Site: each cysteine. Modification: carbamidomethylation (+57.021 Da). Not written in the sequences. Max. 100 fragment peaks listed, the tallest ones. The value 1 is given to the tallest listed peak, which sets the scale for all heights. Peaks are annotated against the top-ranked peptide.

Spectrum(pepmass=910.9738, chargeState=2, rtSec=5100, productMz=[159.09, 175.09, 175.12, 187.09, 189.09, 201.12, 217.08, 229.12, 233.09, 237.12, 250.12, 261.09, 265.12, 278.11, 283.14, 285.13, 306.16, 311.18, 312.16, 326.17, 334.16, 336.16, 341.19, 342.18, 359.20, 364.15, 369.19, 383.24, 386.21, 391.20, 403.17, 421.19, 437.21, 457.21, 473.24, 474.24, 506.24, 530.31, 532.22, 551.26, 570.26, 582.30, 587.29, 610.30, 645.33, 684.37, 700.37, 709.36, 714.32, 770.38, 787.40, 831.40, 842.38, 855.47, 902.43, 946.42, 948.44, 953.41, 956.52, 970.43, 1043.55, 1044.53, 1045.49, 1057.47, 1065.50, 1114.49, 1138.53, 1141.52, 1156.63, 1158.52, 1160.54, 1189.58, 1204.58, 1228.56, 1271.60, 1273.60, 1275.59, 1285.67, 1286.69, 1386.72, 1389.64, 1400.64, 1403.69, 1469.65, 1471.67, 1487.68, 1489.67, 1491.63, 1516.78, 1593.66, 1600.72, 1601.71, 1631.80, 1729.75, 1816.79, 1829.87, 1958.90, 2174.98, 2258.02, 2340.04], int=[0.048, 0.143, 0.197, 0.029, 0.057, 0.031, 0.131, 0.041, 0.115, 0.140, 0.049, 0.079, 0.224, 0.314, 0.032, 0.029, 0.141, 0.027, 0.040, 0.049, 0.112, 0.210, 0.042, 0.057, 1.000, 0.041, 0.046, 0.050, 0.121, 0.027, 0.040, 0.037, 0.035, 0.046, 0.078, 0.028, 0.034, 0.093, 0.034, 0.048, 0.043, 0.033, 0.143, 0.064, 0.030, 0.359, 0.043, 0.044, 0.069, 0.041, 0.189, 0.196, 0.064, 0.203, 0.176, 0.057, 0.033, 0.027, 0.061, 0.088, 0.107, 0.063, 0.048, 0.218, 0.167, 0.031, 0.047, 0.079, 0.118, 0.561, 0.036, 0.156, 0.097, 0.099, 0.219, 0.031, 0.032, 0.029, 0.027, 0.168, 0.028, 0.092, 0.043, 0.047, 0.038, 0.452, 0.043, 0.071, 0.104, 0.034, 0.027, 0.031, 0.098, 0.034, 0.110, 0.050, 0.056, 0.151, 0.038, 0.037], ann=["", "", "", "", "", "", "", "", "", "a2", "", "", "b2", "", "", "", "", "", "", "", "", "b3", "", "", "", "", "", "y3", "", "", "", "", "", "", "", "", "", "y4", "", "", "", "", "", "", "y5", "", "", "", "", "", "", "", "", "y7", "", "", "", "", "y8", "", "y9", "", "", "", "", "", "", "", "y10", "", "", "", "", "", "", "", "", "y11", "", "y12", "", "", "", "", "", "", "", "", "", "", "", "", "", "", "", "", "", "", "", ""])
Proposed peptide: TYAVTELSTPLDFHVK 90%
Calculated mass: 1819.9356 Da | Bonds covered: 11 of 15 | Observed mass: 1819.933 Da | Residues the ladder does not order: T1-Y2, P10-L11, H14-K16

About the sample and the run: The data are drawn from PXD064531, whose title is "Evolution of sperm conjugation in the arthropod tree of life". Recorded for this sample: organism: Cuerna striata; material: spermatostyles (pooled from several males); extract: SDS-PAGE gel slice, in-gel tryptic digest; fraction: gel slice 2. Proteins were digested with trypsin. The mass spectrometer used for acquisition was Orbitrap Fusion Lumos.